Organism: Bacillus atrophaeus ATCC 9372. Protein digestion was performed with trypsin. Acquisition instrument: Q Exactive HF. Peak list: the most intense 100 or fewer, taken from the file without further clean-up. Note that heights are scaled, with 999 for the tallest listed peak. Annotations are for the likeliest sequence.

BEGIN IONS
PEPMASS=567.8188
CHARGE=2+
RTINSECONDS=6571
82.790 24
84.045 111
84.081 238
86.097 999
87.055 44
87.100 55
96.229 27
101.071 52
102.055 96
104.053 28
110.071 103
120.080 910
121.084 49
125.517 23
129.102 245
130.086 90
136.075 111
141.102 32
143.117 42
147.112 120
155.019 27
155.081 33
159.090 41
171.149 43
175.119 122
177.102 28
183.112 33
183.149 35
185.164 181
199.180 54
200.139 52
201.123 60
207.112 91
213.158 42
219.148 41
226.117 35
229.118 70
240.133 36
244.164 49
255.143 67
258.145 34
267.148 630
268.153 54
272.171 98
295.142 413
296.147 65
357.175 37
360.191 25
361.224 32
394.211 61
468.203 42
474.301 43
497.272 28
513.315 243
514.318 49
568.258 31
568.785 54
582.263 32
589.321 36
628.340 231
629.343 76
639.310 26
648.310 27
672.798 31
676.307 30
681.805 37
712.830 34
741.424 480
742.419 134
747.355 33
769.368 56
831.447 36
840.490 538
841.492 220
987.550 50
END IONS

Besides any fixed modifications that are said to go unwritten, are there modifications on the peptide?
Negative.

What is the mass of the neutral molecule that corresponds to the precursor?
1133.623 Da. Working: subtract the proton mass 1.00728 from the m/z, then multiply by 2.

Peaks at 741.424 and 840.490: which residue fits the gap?
They sit 99.066 apart, and that matches valine (V) (residue mass 99.068).

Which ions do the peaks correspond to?
175.12 (y1 +R), 272.17 (y2 +P), 513.32 (y4 +QL), 628.34 (y5 +D), 741.42 (y6 +L), 840.49 (y7 +V), 295.14 (b2 +FF), 394.21 (b3 +V), 255.14 (y2-NH3), 267.15 (a2), 185.16 (internal-VL-CO), 201.12 (internal-LD-CO), 213.16 (internal-VL), 229.12 (internal-LD), 357.18 (internal-LDQ), 84.05 (immonium Q-NH3), 86.10 (immonium L/I), 101.07 (immonium Q), 120.08 (immonium F), 87.10 (immonium L/I M+1), 121.08 (immonium F M+1), 268.15 (a2 M+1), 296.15 (b2 M+1), 514.32 (y4 M+1), 629.34 (y5 M+1), 841.49 (y7 M+1)

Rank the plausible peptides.
* FFVLDQLPR (confidence 0.99)

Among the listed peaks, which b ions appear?
b2 and b3.